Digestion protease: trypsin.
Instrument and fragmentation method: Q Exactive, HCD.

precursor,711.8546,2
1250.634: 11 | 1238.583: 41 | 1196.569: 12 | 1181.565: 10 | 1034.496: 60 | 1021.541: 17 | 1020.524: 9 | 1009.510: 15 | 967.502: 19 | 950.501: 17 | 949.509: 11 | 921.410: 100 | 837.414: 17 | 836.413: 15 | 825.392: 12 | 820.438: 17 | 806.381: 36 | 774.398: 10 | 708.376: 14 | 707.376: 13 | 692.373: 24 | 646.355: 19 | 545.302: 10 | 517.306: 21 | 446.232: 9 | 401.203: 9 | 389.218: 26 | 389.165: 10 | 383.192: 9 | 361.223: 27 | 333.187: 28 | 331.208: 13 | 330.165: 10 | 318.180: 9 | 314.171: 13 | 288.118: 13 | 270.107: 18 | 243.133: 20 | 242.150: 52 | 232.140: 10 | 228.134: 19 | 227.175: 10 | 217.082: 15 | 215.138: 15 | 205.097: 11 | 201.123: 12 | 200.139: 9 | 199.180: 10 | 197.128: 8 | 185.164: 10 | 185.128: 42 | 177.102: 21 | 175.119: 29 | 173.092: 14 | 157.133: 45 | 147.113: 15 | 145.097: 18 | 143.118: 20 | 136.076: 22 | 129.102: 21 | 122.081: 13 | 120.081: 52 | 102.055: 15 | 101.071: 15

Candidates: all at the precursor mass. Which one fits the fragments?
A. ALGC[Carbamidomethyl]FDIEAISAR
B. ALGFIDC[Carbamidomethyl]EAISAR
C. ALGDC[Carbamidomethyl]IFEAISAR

B
Matched b and y ions: 9 for A, 12 for B and 8 for C.

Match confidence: firm, 99%
What each peak is: 102.055 [imm E]; 120.081 [imm F]; 157.133 [a2+]; 175.119 [y1+]; 177.102 [internal-GF-CO]; 185.128 [b2+]; 201.123 [internal-IS]; 205.097 [internal-GF]; 242.150 [b3+]; 314.171 [internal-EAI]; 318.180 [internal-LGF]; 333.187 [y3+]; 361.223 [a4+]; 389.218 [b4+]; 401.203 [internal-EAIS]; 517.306 [y5+]; 646.355 [y6+]; 806.381 [y7+]; 921.410 [y8+]; 1034.496 [y9+]; 1181.565 [y10+]; 1238.583 [y11+]